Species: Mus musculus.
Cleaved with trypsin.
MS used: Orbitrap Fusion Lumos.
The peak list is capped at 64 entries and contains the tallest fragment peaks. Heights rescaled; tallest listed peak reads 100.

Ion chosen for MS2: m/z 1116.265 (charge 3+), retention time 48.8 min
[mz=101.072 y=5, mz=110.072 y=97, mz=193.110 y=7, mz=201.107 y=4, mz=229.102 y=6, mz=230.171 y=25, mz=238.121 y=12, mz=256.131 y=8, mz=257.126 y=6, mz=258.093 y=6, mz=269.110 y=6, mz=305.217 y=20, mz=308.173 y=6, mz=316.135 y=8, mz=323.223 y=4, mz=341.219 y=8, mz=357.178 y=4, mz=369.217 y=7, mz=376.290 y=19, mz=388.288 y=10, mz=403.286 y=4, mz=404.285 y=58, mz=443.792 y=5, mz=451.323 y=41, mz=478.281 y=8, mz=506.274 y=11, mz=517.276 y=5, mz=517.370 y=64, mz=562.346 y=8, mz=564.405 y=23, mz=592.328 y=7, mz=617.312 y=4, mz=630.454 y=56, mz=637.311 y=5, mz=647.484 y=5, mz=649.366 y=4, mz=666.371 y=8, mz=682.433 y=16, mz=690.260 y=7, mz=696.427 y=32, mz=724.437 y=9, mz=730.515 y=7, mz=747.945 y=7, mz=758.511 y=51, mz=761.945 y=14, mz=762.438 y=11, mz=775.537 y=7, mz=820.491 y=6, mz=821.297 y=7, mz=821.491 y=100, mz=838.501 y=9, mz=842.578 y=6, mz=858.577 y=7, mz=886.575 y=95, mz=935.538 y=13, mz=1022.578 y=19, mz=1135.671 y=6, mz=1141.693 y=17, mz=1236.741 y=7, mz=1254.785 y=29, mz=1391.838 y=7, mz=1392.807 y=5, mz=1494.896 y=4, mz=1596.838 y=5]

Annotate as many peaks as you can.
y1 +K(tmtpro) at 451.323; y2 +L at 564.405; y3 +C(cam) at 724.437; y4 +P at 821.491; y5 +N at 935.538; y6 +S at 1022.578; b1 +(tmtpro)-V at 404.285; b2 +I at 517.370; b3 +I at 630.454; b4 +Q at 758.511; b5 +Q at 886.575; b8 +PTG at 1141.693; b9 +L at 1254.785; b10 +H at 1391.838; b10^2 at 696.427; b11^2 +M at 761.945; a1 at 376.290; a4 at 730.515; a5 at 858.577; int(MP-CO) at 201.107; int(MP) at 229.102; int(PTG-H2O) at 238.121; int(PTG) at 256.131; int(QQ) at 257.126; int(PC(cam)) at 258.093; int(HM) at 269.110; int(GLH) at 308.173; int(PMS) at 316.135; int(NEL) at 357.178; int(PTGL) at 369.217; int(PTGLH) at 506.274; int(PMSMNE) at 690.260; imm Q at 101.072; imm H at 110.072; tag ion at 305.217

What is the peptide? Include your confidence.
(tmtpro)-VIIQQPTGLHMPMSMNELSNPC(cam)LK(tmtpro) (prob. 99%)

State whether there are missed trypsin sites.
No missed sites.